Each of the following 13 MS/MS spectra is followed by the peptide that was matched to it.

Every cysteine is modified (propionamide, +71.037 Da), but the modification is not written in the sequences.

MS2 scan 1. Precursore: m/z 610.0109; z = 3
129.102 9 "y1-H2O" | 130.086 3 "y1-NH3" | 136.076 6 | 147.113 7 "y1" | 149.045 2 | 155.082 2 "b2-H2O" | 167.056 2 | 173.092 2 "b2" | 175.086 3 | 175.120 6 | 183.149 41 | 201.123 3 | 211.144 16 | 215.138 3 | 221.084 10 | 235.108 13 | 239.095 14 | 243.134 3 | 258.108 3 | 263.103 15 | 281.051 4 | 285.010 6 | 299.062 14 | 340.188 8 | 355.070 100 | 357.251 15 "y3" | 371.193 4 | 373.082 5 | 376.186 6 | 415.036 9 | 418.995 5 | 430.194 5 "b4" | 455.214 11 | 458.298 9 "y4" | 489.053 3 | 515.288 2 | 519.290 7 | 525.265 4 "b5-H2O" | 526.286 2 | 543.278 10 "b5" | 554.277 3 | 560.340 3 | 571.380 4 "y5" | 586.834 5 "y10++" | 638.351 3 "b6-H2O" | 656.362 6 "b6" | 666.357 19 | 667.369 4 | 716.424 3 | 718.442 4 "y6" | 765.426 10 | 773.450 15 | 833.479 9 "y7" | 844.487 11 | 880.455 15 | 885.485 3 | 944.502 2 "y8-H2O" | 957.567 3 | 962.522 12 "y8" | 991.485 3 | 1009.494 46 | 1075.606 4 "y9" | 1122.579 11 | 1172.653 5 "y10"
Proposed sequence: ATQELIPIEDFITPLK
Confidence in the match: confident, 99%
Taxon: Homo sapiens
Observed mass: 1827.011 Da

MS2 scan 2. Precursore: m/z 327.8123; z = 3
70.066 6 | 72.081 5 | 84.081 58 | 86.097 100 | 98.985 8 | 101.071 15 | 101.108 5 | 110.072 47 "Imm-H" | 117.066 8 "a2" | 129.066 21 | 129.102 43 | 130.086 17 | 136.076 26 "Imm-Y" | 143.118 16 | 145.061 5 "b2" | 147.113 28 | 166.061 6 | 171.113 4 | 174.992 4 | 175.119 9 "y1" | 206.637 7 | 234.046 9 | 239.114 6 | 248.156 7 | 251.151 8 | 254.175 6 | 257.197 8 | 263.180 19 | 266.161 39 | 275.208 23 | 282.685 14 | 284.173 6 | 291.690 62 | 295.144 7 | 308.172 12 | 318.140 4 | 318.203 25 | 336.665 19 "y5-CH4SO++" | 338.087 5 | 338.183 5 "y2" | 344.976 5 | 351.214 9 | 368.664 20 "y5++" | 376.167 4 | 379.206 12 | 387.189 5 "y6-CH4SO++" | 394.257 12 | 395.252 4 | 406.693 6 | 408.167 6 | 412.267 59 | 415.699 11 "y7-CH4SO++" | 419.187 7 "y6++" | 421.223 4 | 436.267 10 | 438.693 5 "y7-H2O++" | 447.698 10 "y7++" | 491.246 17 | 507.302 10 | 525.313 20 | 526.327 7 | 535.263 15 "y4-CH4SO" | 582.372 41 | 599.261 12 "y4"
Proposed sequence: SGTHNM(+15.99)YR
Confidence in the match: probable, 90%
Taxon: Homo sapiens
Observed mass: 980.415 Da

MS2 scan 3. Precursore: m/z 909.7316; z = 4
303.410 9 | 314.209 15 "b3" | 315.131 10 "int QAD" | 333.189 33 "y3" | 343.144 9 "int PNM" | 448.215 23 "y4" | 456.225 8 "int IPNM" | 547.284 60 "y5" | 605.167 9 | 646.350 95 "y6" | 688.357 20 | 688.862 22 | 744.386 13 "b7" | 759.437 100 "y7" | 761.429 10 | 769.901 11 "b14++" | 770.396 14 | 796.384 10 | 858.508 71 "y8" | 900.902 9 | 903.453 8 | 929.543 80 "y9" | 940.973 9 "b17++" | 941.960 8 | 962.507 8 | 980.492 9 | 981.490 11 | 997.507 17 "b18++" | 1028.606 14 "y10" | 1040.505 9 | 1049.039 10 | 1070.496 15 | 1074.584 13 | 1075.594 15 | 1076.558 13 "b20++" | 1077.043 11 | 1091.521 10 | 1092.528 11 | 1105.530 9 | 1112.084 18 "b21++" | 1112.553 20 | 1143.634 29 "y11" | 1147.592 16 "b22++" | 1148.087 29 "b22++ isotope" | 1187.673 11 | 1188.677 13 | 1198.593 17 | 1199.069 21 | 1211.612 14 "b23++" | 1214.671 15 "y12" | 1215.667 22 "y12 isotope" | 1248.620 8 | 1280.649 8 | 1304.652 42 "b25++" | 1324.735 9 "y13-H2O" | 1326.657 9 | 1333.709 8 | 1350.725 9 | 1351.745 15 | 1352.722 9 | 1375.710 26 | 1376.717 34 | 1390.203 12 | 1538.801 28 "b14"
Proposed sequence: VITLMDAPGHKDFIPNMITGAAQADVAVLVVDASR
Confidence in the match: confident, 99%
Taxon: Homo sapiens
Observed mass: 3634.897 Da

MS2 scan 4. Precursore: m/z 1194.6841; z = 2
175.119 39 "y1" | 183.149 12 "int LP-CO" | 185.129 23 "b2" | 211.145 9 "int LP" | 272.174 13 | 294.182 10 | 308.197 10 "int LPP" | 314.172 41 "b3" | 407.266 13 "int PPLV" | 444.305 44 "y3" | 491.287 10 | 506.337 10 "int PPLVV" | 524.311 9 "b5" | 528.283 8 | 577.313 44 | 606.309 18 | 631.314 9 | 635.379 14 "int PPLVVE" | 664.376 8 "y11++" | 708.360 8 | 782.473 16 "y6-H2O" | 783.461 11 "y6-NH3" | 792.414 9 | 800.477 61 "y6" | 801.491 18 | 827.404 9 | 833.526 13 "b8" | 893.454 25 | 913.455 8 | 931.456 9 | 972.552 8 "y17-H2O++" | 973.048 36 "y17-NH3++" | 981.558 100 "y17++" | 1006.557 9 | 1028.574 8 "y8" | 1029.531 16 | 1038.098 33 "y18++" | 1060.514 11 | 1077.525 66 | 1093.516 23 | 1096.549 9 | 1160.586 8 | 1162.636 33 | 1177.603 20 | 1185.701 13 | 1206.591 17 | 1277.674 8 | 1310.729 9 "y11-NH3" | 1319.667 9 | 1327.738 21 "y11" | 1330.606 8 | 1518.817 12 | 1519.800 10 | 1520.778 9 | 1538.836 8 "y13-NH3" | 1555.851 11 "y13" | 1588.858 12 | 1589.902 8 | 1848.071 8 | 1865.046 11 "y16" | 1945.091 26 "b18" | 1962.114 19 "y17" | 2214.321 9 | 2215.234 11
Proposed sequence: ALELPPLVVEGIELDQLDLRR
Confidence in the match: confident, 99%
Taxon: Homo sapiens
Observed mass: 2387.354 Da

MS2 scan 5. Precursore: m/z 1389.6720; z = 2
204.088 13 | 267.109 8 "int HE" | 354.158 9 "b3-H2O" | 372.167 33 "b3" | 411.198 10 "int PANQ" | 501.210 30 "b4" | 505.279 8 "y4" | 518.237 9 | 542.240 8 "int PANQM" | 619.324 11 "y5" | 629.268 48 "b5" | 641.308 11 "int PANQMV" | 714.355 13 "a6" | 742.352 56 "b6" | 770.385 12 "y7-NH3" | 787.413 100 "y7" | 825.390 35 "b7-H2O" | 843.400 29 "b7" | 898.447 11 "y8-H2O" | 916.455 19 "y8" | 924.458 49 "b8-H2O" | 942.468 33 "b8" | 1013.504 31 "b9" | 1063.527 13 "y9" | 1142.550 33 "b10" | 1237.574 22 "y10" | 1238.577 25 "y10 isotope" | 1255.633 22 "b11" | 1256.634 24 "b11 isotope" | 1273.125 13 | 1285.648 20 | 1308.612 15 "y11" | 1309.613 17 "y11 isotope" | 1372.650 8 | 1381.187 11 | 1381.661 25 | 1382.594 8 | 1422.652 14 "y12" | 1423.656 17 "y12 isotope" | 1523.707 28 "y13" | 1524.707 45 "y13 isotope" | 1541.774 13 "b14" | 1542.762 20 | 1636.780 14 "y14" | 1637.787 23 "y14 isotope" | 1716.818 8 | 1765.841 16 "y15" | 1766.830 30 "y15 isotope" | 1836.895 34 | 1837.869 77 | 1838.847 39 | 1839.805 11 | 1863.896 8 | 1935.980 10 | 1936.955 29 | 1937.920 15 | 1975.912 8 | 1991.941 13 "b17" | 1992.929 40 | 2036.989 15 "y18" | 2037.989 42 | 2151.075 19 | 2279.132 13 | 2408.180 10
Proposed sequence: AYHEQLTVAEITNACFEPANQMVK
Confidence in the match: confident, 99%
Taxon: Homo sapiens
Observed mass: 2777.329 Da

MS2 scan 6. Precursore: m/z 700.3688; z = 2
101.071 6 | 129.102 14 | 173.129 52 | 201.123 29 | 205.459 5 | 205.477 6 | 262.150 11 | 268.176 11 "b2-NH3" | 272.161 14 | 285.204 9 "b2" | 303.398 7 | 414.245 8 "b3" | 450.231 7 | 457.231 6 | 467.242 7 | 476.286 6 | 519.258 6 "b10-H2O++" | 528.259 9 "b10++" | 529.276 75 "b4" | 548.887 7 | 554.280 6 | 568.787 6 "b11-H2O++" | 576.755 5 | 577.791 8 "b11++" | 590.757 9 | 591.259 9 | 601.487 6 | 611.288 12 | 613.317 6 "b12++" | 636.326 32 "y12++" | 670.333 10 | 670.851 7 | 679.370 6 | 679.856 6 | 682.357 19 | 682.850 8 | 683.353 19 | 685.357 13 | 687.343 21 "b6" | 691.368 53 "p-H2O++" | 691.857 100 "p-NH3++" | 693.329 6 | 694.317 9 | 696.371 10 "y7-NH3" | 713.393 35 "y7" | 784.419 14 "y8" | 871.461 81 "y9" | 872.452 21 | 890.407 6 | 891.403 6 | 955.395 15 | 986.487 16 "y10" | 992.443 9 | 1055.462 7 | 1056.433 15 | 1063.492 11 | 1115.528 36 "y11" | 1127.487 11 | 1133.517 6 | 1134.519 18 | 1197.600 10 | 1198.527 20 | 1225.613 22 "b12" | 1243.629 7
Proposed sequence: KREDSAPPSSVAR
Confidence in the match: confident, 99%
Taxon: Homo sapiens
Observed mass: 1398.723 Da

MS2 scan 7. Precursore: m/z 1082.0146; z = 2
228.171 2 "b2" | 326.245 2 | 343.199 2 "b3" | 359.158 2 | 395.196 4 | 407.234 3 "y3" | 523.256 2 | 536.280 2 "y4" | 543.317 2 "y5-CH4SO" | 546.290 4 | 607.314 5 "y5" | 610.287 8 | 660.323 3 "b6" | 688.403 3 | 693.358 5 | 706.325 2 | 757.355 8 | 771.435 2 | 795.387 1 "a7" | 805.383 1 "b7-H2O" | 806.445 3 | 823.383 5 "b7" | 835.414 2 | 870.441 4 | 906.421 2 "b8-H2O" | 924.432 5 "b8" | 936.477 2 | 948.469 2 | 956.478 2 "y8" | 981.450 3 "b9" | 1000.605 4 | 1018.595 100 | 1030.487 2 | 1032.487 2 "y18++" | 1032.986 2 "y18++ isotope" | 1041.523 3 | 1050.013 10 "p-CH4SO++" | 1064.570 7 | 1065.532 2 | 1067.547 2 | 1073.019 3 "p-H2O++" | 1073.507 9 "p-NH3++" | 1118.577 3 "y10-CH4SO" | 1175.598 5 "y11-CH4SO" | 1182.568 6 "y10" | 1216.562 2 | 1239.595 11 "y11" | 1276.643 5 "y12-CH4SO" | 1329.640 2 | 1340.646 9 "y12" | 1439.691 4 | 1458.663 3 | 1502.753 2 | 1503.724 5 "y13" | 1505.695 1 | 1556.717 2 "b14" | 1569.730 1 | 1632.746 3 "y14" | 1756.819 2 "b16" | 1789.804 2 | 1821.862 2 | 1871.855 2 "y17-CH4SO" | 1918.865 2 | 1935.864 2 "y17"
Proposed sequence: VKDSTEYTGPESYVAEM(+15.99)IK
Confidence in the match: confident, 99%
Taxon: Homo sapiens
Observed mass: 2162.015 Da

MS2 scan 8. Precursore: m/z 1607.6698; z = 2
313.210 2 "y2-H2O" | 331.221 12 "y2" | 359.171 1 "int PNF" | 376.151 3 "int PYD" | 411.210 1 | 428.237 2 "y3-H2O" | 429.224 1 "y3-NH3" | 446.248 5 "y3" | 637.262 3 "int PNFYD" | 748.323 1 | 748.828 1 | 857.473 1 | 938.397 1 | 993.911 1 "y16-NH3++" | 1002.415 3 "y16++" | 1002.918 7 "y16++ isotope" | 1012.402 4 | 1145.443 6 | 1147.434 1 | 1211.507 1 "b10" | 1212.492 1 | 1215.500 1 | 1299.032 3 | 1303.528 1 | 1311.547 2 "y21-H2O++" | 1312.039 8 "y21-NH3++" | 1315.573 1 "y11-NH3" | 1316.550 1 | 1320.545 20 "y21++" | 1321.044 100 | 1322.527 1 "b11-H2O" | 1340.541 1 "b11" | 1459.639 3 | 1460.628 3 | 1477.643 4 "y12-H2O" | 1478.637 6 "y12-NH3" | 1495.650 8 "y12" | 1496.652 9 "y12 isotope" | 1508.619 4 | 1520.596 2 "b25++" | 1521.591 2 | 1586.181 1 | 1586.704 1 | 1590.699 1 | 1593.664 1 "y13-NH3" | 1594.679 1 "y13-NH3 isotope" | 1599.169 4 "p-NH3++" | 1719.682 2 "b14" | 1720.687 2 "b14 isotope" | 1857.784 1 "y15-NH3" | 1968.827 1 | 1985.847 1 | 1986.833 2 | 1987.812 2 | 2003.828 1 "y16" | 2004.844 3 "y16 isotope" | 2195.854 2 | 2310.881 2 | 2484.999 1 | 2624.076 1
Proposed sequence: AQPYDPNFYDETYDYGGFTMMFDDRR
Confidence in the match: probable, 90%
Taxon: Homo sapiens
Observed mass: 3213.325 Da

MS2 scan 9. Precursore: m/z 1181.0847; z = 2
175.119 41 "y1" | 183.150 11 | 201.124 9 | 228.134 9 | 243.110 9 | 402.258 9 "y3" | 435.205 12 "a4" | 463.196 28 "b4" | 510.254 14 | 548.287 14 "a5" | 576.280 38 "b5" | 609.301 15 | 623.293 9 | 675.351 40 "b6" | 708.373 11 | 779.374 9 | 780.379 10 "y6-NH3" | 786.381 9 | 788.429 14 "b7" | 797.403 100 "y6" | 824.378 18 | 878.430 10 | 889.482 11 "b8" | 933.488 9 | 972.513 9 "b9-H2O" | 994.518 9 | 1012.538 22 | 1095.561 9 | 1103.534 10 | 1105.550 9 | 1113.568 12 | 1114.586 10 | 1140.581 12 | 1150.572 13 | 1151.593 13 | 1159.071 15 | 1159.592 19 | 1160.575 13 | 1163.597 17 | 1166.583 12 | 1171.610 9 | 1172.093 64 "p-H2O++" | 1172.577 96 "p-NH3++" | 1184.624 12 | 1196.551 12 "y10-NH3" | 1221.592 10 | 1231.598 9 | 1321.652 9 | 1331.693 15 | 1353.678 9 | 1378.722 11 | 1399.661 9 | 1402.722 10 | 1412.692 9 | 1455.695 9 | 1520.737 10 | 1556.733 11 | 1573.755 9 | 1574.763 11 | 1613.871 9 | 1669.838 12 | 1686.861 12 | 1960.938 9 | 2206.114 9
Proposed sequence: (-17.03)-QFGFIVLTTSAGIMDHEEARR
Confidence in the match: probable, 90%
Taxon: Homo sapiens
Observed mass: 2360.155 Da

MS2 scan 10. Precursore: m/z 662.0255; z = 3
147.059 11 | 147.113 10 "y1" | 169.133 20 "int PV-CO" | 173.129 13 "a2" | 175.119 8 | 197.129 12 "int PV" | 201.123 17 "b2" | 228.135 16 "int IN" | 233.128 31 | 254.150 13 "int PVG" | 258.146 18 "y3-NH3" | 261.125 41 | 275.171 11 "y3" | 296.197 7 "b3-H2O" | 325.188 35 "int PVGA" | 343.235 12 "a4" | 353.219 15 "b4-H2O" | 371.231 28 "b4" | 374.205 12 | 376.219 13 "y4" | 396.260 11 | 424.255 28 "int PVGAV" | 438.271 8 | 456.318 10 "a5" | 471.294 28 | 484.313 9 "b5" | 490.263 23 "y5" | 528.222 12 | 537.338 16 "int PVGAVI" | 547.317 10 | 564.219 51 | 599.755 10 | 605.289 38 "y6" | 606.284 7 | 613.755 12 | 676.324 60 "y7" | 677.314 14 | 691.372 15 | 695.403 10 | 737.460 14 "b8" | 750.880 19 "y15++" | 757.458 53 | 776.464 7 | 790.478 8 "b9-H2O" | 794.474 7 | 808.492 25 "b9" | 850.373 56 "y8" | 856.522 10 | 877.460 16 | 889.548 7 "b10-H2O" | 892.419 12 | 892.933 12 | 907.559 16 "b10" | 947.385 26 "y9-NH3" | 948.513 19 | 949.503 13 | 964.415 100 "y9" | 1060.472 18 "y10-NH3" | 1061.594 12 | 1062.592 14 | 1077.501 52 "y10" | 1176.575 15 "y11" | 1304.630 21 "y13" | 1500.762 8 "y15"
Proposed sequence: ISLGLPVGAVINCADNTGAK
Confidence in the match: confident, 99%
Taxon: Homo sapiens
Observed mass: 1983.055 Da

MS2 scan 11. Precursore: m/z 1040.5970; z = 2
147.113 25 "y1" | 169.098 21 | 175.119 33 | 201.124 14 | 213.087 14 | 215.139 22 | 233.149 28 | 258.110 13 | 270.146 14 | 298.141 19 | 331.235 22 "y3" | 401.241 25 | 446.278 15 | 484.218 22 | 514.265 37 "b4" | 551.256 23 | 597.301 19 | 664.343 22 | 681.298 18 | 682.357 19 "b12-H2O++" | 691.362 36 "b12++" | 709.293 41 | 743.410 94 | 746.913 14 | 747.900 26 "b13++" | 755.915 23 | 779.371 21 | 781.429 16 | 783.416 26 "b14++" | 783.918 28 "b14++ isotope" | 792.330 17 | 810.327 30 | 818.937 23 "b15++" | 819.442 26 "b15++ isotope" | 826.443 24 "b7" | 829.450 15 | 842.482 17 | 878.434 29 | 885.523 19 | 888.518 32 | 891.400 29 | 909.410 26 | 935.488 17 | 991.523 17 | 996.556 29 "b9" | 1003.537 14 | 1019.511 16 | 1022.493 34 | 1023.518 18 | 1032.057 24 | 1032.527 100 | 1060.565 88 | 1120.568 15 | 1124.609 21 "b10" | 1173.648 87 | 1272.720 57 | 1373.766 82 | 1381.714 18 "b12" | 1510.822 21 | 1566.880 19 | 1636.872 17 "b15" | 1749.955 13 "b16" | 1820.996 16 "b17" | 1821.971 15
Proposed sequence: RLEDQLAGLQQELAALALK
Confidence in the match: confident, 99%
Taxon: Homo sapiens
Observed mass: 2079.179 Da

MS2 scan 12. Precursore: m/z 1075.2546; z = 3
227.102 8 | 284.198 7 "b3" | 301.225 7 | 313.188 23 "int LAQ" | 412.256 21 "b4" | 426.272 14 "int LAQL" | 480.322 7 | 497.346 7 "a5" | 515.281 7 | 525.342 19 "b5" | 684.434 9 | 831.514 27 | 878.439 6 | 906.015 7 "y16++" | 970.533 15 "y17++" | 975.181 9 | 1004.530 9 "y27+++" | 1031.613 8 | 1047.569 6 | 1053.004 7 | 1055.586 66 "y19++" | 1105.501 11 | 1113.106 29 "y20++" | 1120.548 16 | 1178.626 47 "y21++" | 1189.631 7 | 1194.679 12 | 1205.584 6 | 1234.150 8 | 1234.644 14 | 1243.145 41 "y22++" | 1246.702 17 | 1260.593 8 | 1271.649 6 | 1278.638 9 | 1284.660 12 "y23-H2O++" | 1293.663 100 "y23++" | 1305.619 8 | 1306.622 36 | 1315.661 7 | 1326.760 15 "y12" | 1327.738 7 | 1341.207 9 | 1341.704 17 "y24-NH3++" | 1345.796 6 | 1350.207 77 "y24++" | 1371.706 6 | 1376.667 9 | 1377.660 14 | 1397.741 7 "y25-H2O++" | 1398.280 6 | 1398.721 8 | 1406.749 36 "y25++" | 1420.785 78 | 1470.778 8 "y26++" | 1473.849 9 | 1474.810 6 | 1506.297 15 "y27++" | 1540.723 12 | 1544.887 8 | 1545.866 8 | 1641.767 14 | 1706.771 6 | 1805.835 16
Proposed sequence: VLAQLLTEMDGIEQLKDVTILAATNRPDR
Confidence in the match: probable, 90%
Taxon: Homo sapiens
Observed mass: 3222.742 Da

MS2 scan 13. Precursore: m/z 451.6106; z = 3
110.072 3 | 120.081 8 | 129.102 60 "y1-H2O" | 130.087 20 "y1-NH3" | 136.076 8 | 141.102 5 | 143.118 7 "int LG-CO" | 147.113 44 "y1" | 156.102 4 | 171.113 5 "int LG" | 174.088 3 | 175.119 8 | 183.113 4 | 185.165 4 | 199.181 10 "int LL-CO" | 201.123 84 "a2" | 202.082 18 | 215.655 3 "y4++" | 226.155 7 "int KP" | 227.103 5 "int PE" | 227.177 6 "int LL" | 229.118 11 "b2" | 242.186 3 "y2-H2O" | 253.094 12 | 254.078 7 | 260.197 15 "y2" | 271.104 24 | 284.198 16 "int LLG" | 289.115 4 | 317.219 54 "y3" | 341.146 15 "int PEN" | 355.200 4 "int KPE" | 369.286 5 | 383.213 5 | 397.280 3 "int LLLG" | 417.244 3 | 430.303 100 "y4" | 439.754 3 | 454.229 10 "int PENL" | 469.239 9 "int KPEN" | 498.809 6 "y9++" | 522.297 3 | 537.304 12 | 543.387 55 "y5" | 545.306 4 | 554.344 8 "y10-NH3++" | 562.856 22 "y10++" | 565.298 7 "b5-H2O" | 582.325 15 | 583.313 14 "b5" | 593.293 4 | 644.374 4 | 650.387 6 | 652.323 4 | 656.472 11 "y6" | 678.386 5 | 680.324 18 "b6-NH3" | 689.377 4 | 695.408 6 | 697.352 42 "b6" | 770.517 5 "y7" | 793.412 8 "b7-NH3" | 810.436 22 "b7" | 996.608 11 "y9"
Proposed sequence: DIKPENLLLGLK
Confidence in the match: confident, 99%
Taxon: Homo sapiens
Observed mass: 1351.810 Da

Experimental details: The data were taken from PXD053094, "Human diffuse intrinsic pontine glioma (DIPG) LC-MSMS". The sample comes from Homo sapiens. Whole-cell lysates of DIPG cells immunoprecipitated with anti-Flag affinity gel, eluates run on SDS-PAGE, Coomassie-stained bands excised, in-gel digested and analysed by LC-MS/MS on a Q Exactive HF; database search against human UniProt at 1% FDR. The sample: material: anti-Flag immunoprecipitate from whole-cell lysate; extract: Flag affinity pull-down, SDS-PAGE gel bands. Cleaved with trypsin. Instrument used: Q Exactive HF. Fragmentation used: HCD.